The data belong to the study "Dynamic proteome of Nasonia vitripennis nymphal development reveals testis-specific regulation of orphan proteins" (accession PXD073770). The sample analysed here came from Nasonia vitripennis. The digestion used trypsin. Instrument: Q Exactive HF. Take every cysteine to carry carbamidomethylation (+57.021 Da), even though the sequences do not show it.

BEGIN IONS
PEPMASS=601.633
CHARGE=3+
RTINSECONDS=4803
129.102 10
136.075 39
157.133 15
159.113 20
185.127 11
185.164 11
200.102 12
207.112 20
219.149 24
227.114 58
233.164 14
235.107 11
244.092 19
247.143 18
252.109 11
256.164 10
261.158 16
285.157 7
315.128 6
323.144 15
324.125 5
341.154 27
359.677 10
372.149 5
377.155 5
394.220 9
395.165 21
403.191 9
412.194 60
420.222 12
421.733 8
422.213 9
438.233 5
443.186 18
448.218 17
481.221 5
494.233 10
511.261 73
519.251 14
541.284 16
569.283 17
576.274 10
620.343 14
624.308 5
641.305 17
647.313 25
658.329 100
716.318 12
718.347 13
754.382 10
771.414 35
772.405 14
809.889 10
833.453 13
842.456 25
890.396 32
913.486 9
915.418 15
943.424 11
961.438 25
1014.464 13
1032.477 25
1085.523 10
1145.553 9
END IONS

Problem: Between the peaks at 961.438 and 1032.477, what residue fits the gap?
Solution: The separation is 71.039, consistent with alanine (A) at residue mass 71.037.

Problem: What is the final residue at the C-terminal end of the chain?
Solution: A, that is, alanine.

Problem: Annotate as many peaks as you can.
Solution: 227.11 -> y(2); 341.15 -> y(3); 412.19 -> y(4); 511.26 -> y(5); 658.33 -> y(6); 771.41 -> y(7); 842.46 -> y(8); 421.73 -> y(8)++; 913.49 -> y(9); 1085.52 -> y(11); 235.11 -> b(2); 448.22 -> b(5); 519.25 -> b(6); 576.27 -> b(7); 647.31 -> b(8); 718.35 -> b(9); 890.40 -> b(11); 961.44 -> b(12); 1032.48 -> b(13); 1145.55 -> b(14); 323.14 -> y(3)-H2O; 324.13 -> y(3)-NH3; 395.17 -> y(4)-NH3; 494.23 -> y(5)-NH3; 641.31 -> y(6)-NH3; 754.38 -> y(7)-NH3; 943.42 -> b(12)-H2O; 1014.46 -> b(13)-H2O; 207.11 -> a(2); 420.22 -> a(5); 157.13 -> internal-AL-CO; 185.13 -> internal-AL; 200.10 -> internal-AGA; 219.15 -> internal-FV-CO; 233.16 -> internal-LF-CO; 244.09 -> internal-AGD; 247.14 -> internal-FV; 252.11 -> internal-NH; 256.16 -> internal-AAL; 261.16 -> internal-LF; 285.16 -> internal-VAN; 315.13 -> internal-AAGD; 422.21 -> internal-VANH; 136.08 -> imm(Y)

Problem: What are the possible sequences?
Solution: YAGGVAGAAGDAALFVANHA
Chance of being right: 99%

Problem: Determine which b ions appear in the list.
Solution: b2, b5, b6, b7, b8, b9, b11, b12, b13 and b14.

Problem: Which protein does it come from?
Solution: Fructose-bisphosphate aldolase (100118253, A0A7M6UVM6), residues 345 to 364.

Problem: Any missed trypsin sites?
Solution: There are none.

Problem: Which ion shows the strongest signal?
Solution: Assignment for m/z 658.329: y(6), i.e. the last 6 residues (FVANHA), charge 1+.